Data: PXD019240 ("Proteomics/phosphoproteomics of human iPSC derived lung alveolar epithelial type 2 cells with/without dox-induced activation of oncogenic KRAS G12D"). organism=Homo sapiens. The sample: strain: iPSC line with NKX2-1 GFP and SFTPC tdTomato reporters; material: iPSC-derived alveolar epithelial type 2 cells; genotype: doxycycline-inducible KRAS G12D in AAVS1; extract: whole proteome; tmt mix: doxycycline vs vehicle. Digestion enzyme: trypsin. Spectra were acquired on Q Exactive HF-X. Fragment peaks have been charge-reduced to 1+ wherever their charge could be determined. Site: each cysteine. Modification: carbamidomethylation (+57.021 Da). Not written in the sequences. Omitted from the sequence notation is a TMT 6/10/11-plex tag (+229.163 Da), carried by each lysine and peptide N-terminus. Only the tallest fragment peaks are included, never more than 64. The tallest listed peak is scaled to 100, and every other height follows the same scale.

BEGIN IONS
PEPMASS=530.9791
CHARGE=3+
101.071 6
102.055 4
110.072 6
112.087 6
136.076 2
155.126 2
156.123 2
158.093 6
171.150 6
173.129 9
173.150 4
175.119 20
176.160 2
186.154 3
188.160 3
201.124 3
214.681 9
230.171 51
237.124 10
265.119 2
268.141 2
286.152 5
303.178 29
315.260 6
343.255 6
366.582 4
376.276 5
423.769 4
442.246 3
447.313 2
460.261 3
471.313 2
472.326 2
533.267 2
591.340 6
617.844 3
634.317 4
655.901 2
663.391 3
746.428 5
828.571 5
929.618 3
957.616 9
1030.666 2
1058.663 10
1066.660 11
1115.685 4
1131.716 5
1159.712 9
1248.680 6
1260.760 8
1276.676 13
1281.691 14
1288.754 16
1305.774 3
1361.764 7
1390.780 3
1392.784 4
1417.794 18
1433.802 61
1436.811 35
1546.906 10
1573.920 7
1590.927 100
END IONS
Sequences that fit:
#1 IQKETTEQR | very high
PTMs: only the fixed ones; Calculated mass: 1589.9143 Da; Protein's organism: Homo sapiens; Residues whose order the peaks leave open: none
Assigned peaks: p+ (1590.93), whole tag (230.17), y2+ (303.18), y1+ (175.12), b7+ (1288.75), b5+ (1058.66), b4+ (957.62), b6+ (1159.71), a7+ (1260.76), Q immonium (101.07), y8+ (1248.68), b1+ (343.26), y1-NH3+ (158.09), R-NH3 immonium (112.09), a1+ (315.26), a6+ (1131.72), b3+ (828.57), y2-NH3+ (286.15), E immonium (102.06), y5+ (634.32), a4+ (929.62), a5+ (1030.67), y4+ (533.27), b2+ (471.31)